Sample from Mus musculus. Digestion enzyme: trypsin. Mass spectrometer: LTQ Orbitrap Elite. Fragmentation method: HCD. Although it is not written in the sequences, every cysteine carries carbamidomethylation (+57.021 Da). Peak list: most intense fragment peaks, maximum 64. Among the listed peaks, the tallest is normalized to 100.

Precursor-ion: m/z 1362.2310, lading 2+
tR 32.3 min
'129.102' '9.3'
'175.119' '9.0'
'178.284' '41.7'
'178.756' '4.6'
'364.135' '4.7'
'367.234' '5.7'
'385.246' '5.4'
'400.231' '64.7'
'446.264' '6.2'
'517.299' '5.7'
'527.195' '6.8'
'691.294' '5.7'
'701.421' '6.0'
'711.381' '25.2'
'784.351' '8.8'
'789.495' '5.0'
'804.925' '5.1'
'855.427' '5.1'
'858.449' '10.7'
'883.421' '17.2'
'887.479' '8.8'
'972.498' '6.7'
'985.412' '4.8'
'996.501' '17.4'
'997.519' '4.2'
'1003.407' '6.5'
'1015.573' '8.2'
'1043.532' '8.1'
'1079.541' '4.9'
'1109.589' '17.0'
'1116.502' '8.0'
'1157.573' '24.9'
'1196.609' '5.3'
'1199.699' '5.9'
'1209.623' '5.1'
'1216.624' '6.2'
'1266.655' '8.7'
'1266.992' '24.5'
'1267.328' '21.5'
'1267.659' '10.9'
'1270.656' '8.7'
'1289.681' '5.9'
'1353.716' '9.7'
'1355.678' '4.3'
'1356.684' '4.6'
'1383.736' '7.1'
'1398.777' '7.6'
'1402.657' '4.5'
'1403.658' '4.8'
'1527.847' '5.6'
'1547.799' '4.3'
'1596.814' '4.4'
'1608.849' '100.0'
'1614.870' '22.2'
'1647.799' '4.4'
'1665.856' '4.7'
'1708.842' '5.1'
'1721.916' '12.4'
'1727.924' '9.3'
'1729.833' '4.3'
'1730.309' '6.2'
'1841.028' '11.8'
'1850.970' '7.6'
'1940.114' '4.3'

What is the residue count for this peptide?
A total of 25 residues.

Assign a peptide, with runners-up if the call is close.
YKEEYAVLISEAQAIKADLAAVEAK, very high, 99%

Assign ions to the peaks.
1614.870 is y16, 996.501 is b8, 883.421 is b7, 1109.589 is b9, 1841.028 is y18, 1353.716 is precursor-NH3 2+, 1727.924 is y17, 129.102 is y1-H2O, 784.351 is b6, 887.479 is y9, 1015.573 is y10, 1398.777 is y14, 446.264 is y4, 701.421 is y7, 1199.699 is y12, 517.299 is y5, 1527.847 is y15, 1196.609 is b10, 855.427 is a7, 1940.114 is y19

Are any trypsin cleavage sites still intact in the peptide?
The number of missed sites is 2: after K2 and K16.